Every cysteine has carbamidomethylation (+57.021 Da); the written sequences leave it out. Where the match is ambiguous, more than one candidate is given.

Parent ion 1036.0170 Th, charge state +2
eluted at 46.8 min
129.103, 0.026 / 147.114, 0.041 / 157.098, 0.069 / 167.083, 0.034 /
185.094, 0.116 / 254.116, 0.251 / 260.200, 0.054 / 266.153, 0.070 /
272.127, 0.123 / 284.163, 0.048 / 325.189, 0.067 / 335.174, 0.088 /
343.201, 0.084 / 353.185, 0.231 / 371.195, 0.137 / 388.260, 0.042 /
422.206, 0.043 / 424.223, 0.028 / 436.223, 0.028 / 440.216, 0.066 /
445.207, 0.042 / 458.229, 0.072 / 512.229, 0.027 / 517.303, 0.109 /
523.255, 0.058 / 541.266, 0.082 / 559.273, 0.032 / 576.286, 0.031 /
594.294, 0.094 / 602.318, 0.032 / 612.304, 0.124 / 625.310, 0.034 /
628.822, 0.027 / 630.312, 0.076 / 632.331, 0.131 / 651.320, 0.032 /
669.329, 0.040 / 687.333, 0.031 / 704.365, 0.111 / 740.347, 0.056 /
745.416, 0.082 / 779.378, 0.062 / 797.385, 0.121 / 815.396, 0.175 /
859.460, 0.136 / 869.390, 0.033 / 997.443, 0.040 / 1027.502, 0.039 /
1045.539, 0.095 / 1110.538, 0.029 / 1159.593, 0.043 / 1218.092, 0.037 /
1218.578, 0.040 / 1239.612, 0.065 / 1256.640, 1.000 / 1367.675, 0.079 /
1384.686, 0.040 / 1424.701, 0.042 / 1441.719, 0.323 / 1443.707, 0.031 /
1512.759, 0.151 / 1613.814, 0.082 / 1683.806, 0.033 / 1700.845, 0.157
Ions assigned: 147.114 = y1 +K, 260.200 = y2 +L, 388.260 = y3 +Q, 517.303 = y4 +E, 632.331 = y5 +D, 745.416 = y6 +L, 859.460 = y7 +N, 1045.539 = y8 +W, 1159.593 = y9 +N, 1256.640 = y10 +P, 628.822 = y10++, 1384.686 = y11 +Q, 1441.719 = y12 +G, 1512.759 = y13 +A, 1613.814 = y14 +T, 1700.845 = y15 +S, 185.094 = b2 +SP, 272.127 = b3 +S, 371.195 = b4 +V, 458.229 = b5 +S, 559.273 = b6 +T, 630.312 = b7 +A, 687.333 = b8 +G, 815.396 = b9 +Q, 129.103 = y1-H2O, 1239.612 = y10-NH3, 1367.675 = y11-NH3, 1424.701 = y12-NH3, 1683.806 = y15-NH3, 167.083 = b2-H2O, 254.116 = b3-H2O, 353.185 = b4-H2O, 440.216 = b5-H2O, 541.266 = b6-H2O, 612.304 = b7-H2O, 669.329 = b8-H2O, 797.385 = b9-H2O, 157.098 = a2, 343.201 = a4, 602.318 = a7, 1027.502 = precursor-NH3++, 266.153 = internal PSV-H2O, 284.163 = internal PSV, 512.229 = internal PNWN, 740.347 = internal PNWNLD
Call: SPSVSTAGQPNWNLDEQLK
Confidence: 0.99
PTMs: none | Calculated mass: 2070.0018 Da | Error: +8.5 ppm | Explained intensity: 84% | Bond coverage: 17 of 18 | Species: Homo sapiens | Measured neutral mass: 2070.019 Da | Order not fixed by the main ion series: S1-P2

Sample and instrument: The biological material was derived from Homo sapiens. Fragmentation: HCD.